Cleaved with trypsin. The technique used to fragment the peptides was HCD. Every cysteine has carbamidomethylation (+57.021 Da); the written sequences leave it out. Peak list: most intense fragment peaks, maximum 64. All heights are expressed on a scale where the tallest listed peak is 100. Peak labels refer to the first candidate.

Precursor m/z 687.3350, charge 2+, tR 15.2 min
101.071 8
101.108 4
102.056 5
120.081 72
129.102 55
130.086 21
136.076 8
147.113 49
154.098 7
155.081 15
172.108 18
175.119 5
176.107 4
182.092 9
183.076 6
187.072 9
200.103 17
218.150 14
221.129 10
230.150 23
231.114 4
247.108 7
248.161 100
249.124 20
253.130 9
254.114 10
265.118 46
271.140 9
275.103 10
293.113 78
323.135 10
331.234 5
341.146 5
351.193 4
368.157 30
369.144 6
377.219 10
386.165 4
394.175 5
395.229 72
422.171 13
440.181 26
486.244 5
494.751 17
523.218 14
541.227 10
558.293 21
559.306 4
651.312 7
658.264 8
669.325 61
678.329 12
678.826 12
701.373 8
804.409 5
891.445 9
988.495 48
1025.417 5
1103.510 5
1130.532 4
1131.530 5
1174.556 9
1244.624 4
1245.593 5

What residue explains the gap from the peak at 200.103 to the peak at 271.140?
The peaks are 71.037 apart, matching alanine (A) with residue mass 71.037.

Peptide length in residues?
Its length is 13 residues.

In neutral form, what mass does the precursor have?
1372.655 Da, calculated as (m/z − 1.00728) × 2.

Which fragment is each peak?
{"101.071": "a1", "101.108": "K immonium", "102.056": "E immonium", "129.102": "y1-H2O", "130.086": "y1-NH3", "147.113": "y1", "172.108": "a2", "182.092": "b2-H2O", "183.076": "b2-NH3", "200.103": "b2", "218.150": "y2", "253.130": "b3-H2O", "254.114": "b3-NH3", "271.140": "b3", "331.234": "y3", "368.157": "b4-H2O", "369.144": "b4-NH3", "386.165": "b4", "494.751": "y9^2", "658.264": "int(PSNTEE)", "678.329": "parent-H2O^2", "678.826": "parent-H2O^2 13C", "804.409": "y7", "891.445": "y8", "988.495": "y9", "1025.417": "b10-H2O", "1174.556": "y11", "1245.593": "y12"}

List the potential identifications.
{"QAADPSNTEEIAK": "99%"}